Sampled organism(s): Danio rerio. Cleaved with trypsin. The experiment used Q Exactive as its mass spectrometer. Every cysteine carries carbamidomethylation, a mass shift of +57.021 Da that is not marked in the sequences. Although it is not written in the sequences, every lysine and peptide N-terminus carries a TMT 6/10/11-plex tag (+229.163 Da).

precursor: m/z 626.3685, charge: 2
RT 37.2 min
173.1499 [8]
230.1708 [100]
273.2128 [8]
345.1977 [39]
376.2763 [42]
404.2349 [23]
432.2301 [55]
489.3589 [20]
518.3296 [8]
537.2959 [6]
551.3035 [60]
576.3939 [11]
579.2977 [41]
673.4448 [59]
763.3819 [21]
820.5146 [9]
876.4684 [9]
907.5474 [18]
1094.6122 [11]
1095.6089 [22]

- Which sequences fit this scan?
  DSFPSLK, 99%

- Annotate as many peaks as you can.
  230.17 -> intact tag | 345.20 -> b(1) | 376.28 -> y(1) | 404.23 -> a(2) | 432.23 -> b(2) | 489.36 -> y(2) | 551.30 -> a(3) | 576.39 -> y(3) | 579.30 -> b(3) | 673.44 -> y(4) | 763.38 -> b(5) | 820.51 -> y(5) | 876.47 -> b(6) | 907.55 -> y(6)

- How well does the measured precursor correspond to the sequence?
  Using the theoretical m/z of 626.3711, one obtains an error of -4.1 ppm.